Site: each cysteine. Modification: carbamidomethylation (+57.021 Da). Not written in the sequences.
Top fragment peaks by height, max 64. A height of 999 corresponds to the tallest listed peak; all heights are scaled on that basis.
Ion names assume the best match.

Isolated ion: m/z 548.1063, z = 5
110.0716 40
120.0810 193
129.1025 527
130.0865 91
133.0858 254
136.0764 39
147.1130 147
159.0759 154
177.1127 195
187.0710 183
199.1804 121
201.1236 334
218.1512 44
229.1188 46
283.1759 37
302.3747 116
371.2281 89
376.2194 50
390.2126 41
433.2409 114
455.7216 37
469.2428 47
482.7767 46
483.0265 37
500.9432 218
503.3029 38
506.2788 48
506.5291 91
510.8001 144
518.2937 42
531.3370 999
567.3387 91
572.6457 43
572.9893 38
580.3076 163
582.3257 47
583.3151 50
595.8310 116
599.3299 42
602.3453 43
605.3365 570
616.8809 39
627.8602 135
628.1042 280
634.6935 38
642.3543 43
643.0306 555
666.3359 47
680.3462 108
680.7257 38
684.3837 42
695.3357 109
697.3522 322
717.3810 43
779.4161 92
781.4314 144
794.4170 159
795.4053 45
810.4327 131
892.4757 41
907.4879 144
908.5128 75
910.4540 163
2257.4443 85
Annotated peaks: 110.07 is H immonium | 120.08 is F immonium | 129.10 is y1-H2O | 130.09 is y1-NH3 | 147.11 is y1 | 201.12 is a2 | 218.15 is y2 | 229.12 is b2 | 376.22 is y4 | 433.24 is y5 | 469.24 is KPEN internal | 518.29 is y10++ | 580.31 is y6 | 583.32 is b5 | 605.34 is y17+++ | 643.03 is y18+++ | 680.73 is y19+++ | 695.34 is y7 | 697.35 is b6 | 810.43 is b7 | 907.49 is y9
Candidate peptides:
1. DIKPENILVDRTGHIKLVDFGSAAK, probability 0.99
PTMs: none | Molecular formula: C122H202N34O37 | Theoretical neutral mass: 2735.4970 Da | Precursor error: -0.7 ppm | Explained intensity: 43% | Observed mass: 2735.495 Da | Order taken from the database: D1-I2, K3-E5, V9-I15, L17-V18, S22-A23

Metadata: The sample derives from Homo sapiens. Experimental condition: material: cultured breast cancer cells. Proteins were digested with trypsin. Tandem mass spectra were obtained by HCD.